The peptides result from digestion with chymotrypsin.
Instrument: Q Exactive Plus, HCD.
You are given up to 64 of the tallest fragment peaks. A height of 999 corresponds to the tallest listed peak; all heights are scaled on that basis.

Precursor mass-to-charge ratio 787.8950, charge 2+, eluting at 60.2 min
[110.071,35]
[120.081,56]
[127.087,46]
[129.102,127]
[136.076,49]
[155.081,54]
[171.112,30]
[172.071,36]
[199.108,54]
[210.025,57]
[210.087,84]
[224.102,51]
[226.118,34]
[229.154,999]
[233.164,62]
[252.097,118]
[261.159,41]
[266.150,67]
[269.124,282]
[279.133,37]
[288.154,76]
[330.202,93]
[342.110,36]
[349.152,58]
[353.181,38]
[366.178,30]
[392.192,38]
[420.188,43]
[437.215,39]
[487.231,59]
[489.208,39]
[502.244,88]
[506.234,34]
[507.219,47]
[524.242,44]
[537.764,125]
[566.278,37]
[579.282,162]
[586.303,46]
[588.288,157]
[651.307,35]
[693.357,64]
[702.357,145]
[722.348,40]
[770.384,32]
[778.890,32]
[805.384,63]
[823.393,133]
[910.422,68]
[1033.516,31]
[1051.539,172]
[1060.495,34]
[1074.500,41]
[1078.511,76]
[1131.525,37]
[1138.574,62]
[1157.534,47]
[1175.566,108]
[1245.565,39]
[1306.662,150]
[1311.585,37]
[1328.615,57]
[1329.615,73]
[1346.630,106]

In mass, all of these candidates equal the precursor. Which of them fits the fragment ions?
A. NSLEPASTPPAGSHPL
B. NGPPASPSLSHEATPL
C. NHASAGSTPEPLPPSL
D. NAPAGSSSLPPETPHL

NGPPASPSLSHEATPL, option B. b and y ions matched to peaks: 3 for A, 13 for B, 1 for C and 2 for D.

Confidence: near certain, 99%
Peak annotations: 229.154 [y2+ +PL] | 330.202 [y3+ +T] | 1051.539 [y10+] | 1138.574 [y11+ +S] | 1306.662 [y13+ +PA] | 702.357 [y14++ +P] | 172.071 [b2+ +NG] | 269.124 [b3+ +P] | 366.178 [b4+ +P] | 437.215 [b5+ +A] | 524.242 [b6+ +S] | 1346.630 [b14+] | 722.348 [b15++ +P] | 693.357 [y14-H2O++] | 252.097 [b3-NH3+] | 349.152 [b4-NH3+] | 420.188 [b5-NH3+] | 506.234 [b6-H2O+] | 507.219 [b6-NH3+] | 1328.615 [b14-H2O+] | 1329.615 [b14-NH3+] | 778.890 [prec-H2O++] | 127.087 [int GP-CO] | 155.081 [int GP] | 171.112 [int TP-CO] | 199.108 [int TP] | 266.150 [int PPA] | 288.154 [int SLS] | 353.181 [int PPAS] | 651.307 [int PSLSHE] | 110.071 [H immonium]